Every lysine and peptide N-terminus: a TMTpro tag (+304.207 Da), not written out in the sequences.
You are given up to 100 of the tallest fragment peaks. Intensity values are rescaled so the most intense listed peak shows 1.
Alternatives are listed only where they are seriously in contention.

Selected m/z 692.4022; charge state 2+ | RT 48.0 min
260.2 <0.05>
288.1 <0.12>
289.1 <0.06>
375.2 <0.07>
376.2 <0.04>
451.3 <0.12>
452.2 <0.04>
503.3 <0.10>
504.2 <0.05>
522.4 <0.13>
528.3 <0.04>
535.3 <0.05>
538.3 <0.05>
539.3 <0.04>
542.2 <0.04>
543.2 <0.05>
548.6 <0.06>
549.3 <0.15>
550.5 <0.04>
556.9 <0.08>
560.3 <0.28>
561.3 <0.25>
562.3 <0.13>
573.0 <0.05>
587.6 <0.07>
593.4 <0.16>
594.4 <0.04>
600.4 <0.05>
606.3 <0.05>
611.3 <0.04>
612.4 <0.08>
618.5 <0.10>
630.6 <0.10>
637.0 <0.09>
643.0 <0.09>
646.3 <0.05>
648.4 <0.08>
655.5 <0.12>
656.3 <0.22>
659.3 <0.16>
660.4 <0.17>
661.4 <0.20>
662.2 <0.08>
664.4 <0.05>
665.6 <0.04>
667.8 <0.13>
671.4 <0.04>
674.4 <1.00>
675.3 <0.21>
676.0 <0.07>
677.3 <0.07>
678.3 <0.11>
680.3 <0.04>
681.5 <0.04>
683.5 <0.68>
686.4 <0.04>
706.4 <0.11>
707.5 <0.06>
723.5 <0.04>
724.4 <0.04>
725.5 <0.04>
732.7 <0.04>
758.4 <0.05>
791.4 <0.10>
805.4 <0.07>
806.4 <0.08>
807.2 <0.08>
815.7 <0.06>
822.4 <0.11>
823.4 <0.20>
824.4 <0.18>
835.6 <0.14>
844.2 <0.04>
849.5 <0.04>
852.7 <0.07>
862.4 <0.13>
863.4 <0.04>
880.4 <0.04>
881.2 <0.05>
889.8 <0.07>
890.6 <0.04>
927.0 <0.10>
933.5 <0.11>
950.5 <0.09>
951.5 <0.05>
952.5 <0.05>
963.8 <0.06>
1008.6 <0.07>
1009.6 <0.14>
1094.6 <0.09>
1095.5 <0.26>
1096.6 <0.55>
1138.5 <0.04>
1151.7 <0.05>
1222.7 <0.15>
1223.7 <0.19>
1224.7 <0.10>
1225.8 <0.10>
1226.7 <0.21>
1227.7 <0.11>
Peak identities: 451.3 -> y1, 522.4 -> y2, 593.4 -> y3, 706.4 -> y4, 835.6 -> y5, 950.5 -> y6, 549.3 -> b2, 678.3 -> b3, 791.4 -> b4, 862.4 -> b5, 933.5 -> b6, 660.4 -> b3-H2O, 683.5 -> precursor-H2O^2+, 452.2 -> y1 13C, 594.4 -> y3 13C, 707.5 -> y4 13C, 863.4 -> b5 13C, 951.5 -> y6 13C
Ranked matches:
  EDEIAAK | secure
PTMs: only the fixed ones | Chemical formula: C48[13C]14H104N10[15N]4O20 | Bonds covered: 6 of 6 | Protein match: Large ribosomal subunit protein eL19 (RpL19, P36241) | Location: 191-197 | Species: Drosophila melanogaster | Observed mass: 1382.790 Da | Order taken from the database: none

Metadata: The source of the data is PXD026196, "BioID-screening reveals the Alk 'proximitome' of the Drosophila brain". The sample is from Drosophila melanogaster. Sample conditions: material: larval brain; extract: streptavidin pull-down of biotinylated proteins. Proteins were subjected to digestion with trypsin. The mass spectrometer used was Orbitrap Fusion Lumos, with CID as the fragmentation method. MS2 resolution: low (0.5 m/z tolerance).